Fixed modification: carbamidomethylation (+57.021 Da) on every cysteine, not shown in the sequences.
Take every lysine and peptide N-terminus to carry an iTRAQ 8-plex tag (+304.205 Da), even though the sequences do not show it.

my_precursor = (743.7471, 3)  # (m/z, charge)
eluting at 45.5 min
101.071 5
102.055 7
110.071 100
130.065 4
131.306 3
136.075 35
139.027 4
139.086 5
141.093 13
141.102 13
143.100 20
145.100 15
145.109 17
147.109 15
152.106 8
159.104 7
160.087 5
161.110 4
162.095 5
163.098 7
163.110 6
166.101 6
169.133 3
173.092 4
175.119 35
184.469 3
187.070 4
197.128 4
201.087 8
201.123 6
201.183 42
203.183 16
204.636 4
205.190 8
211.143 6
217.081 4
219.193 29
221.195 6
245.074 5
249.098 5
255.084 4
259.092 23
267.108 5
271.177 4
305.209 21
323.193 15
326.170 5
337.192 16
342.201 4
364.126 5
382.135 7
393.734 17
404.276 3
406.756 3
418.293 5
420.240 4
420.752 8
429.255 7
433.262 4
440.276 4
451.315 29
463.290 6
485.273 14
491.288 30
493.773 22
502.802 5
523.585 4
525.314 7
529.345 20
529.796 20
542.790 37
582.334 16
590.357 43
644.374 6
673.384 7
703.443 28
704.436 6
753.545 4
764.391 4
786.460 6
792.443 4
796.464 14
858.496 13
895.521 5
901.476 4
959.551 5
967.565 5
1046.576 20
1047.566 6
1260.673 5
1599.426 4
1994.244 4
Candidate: WVIHEDVSTTIDQLLR [0.99]
Formula: C93[13C]7H161N26[15N]O30
Calculated monoisotopic mass: 2228.2108 Da
Mass error: +3.9 ppm
Bonds covered: 12 of 15
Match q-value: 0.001
Species: Microcystis aeruginosa
Precursor neutral mass: 2228.219 Da
Fragment annotation: y1+ = 175.12, y4+ = 529.35, y5+ = 644.37, y7+ = 858.50, y8+ = 959.55, y9+ = 1046.58, y11+ = 1260.67, b1+ = 491.29, b2+ = 590.36, b3+ = 703.44, b4++ = 420.75, b5++ = 485.27, b6++ = 542.79, y2-NH3+ = 271.18, a1+ = 463.29, int(HED-H2O) = 364.13, int(HED) = 382.14, imm Q = 101.07, imm E = 102.06, imm H = 110.07, whole tag = 305.21

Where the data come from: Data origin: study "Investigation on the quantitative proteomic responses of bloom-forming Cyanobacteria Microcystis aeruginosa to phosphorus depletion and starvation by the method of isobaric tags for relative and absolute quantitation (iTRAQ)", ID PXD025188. Sample source (organism): Microcystis aeruginosa. Conditions of this sample: strain: FACHB-905; material: cells; medium: BG-11 with varied phosphorus; time: 7 days; mixed conditions: phosphorus 5.4 mg/L (2 replicates), 0.054 mg/L (3 replicates), 0 mg/L (3 replicates); fraction: SCX fraction 10. Enzymatic digestion was performed using trypsin. Acquisition: HCD on Q Exactive HF.